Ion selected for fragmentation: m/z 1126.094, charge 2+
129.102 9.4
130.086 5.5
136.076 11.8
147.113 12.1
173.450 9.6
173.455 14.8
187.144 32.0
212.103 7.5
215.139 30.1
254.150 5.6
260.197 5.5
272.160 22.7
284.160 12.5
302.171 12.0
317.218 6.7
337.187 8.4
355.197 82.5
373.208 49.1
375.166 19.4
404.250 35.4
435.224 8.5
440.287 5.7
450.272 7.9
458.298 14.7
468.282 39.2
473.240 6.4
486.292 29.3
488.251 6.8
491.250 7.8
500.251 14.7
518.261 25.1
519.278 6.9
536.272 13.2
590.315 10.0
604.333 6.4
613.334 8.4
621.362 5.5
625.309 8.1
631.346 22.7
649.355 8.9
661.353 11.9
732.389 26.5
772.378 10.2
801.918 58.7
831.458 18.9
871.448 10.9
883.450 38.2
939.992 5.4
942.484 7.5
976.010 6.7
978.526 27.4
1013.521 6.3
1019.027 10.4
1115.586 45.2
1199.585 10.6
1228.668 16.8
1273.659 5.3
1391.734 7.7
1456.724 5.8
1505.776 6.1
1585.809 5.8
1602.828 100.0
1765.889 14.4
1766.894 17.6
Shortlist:
1. TISALYPNYIHFVAAADSGIK [secure]
Modified residues: none
Theoretical neutral mass: 2250.1685 Da
From protein: TRAP transporter solute receptor (SMUL_0981, A0AA86DXN7)
Protein's organism: Sulfurospirillum multivorans
Precursor neutral mass: 2250.173 Da
Order taken from the database: T1-I2
Interpreted peaks: 129.102 -> y1-H2O; 130.086 -> y1-NH3; 136.076 -> immonium Y; 147.113 -> y1; 187.144 -> a2; 212.103 -> int(PN); 215.139 -> b2; 254.150 -> int(ISA-H2O); 260.197 -> y2; 272.160 -> int(ISA); 284.160 -> b3-H2O; 302.171 -> b3; 317.218 -> y3; 355.197 -> b4-H2O; 373.208 -> b4; 375.166 -> int(YPN); 404.250 -> y4; 435.224 -> int(SALY); 458.298 -> a5; 468.282 -> b5-H2O; 486.292 -> b5; 488.251 -> int(LYPN); 519.278 -> y5; 590.315 -> y6; 621.362 -> a6; 625.309 -> int(PNYIH); 631.346 -> b6-H2O; 649.355 -> b6; 661.353 -> y7; 732.389 -> y8; 772.378 -> int(PNYIHF); 801.918 -> y15++; 831.458 -> y9; 883.450 -> y16++; 939.992 -> y17++; 978.526 -> y10; 1019.027 -> y19++; 1115.586 -> y11; 1228.668 -> y12; 1273.659 -> b11; 1391.734 -> y13; 1505.776 -> y14; 1585.809 -> y15-NH3; 1602.828 -> y15; 1765.889 -> y16; 1766.894 -> y16 13C

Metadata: Species in the dataset: Sulfurospirillum multivorans and Sulfurospirillum cavolei NBRC 109482. Sample details: material: cells; extract: crude extract, short SDS gel cleanup. Cleaved with trypsin. Measured on Orbitrap Fusion (HCD).